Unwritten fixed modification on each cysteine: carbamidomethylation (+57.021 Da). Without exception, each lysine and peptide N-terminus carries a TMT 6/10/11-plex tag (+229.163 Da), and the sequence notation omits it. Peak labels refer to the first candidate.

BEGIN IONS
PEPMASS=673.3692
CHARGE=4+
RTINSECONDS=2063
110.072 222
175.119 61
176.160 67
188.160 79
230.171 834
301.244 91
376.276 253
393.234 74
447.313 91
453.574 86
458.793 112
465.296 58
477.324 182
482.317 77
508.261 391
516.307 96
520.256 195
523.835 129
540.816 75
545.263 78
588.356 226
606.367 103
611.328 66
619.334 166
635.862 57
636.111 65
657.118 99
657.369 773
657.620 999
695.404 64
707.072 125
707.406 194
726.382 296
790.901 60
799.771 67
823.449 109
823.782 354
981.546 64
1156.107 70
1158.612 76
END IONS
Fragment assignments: y1 +K = 376.276 | y2 +T = 477.324 | y3 +E = 606.367 | y4²⁺ +K = 482.317 | b1 +Y = 393.234 | b2 +D = 508.261 | b6²⁺ = 619.334 | b8²⁺ +VD = 726.382 | b9²⁺ +E = 790.901 | y3-H2O = 588.356 | precursor-CH4SO⁴⁺ = 657.369 | tag ion = 230.171 | precursor-CH4SO⁴⁺+i = 657.620
Rank 1: YDGKWEVDEM[+15.9949]KETK
P(correct): 99%
Molecular formula: C109[13C]16H196N22[15N]4O36S; Calculated mass: 2689.4444 Da; Explained intensity: 61%; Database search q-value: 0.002; Precursor neutral mass: 2689.448 Da; Order not shown by the fragments: G3-E6, V7-D8

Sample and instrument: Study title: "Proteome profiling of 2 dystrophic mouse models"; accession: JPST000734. The sample is from Mus musculus. The sample: strain: C57BL/6 background; material: tibialis anterior muscle; health: mixed: healthy and Duchenne muscular dystrophy models; time: 80 weeks of age; multiplexed genotypes: wild type, mdx, mdx52 (3 mice each); fraction: IEF fraction 56. The enzyme used for digestion was trypsin. How were the spectra acquired? On Q Exactive, using HCD.